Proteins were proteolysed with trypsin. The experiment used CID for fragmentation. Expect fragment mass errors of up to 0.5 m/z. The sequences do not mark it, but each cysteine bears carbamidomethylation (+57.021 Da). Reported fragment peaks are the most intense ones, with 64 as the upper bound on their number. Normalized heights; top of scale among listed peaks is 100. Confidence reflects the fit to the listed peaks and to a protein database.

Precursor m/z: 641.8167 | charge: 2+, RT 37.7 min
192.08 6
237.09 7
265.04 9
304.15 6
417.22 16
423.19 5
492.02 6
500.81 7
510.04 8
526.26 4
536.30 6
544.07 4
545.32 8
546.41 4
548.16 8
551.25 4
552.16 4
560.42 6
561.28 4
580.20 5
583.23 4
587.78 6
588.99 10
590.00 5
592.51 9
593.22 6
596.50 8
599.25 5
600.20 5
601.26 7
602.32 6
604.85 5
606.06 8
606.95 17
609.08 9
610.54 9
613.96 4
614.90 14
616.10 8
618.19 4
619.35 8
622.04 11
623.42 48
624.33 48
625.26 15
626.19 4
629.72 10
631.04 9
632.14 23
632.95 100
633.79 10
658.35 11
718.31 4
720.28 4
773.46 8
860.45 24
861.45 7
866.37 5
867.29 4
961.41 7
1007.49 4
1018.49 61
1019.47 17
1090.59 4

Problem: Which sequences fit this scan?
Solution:
- YTGTSDLQLER - 0.99

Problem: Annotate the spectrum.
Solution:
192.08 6 n/a
237.09 7 a2
265.04 9 b2
304.15 6 n/a
417.22 16 y3
423.19 5 b4
492.02 6 n/a
500.81 7 n/a
510.04 8 n/a
526.26 4 n/a
536.30 6 n/a
544.07 4 n/a
545.32 8 y4
546.41 4 y4 iso1
548.16 8 n/a
551.25 4 n/a
552.16 4 n/a
560.42 6 y10++
561.28 4 n/a
580.20 5 n/a
583.23 4 n/a
587.78 6 n/a
588.99 10 n/a
590.00 5 n/a
592.51 9 n/a
593.22 6 n/a
596.50 8 n/a
599.25 5 n/a
600.20 5 n/a
601.26 7 n/a
602.32 6 n/a
604.85 5 n/a
606.06 8 n/a
606.95 17 n/a
609.08 9 n/a
610.54 9 n/a
613.96 4 n/a
614.90 14 n/a
616.10 8 n/a
618.19 4 n/a
619.35 8 n/a
622.04 11 n/a
623.42 48 n/a
624.33 48 n/a
625.26 15 b6
626.19 4 b6 iso1
629.72 10 n/a
631.04 9 n/a
632.14 23 n/a
632.95 100 parent-H2O++
633.79 10 n/a
658.35 11 y5
718.31 4 n/a
720.28 4 b7-H2O
773.46 8 y6
860.45 24 y7
861.45 7 y7 iso1
866.37 5 b8
867.29 4 n/a
961.41 7 n/a
1007.49 4 n/a
1018.49 61 y9
1019.47 17 y9 iso1
1090.59 4 b10-H2O

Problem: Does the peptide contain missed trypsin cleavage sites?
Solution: Count: 0.

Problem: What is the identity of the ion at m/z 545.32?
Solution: Ion y4 is the peak at m/z 545.32: the last 4 residues (QLER), charge 1+.

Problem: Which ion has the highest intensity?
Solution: The m/z 632.95 peak is parent-H2O++, meaning the whole peptide after loss of water.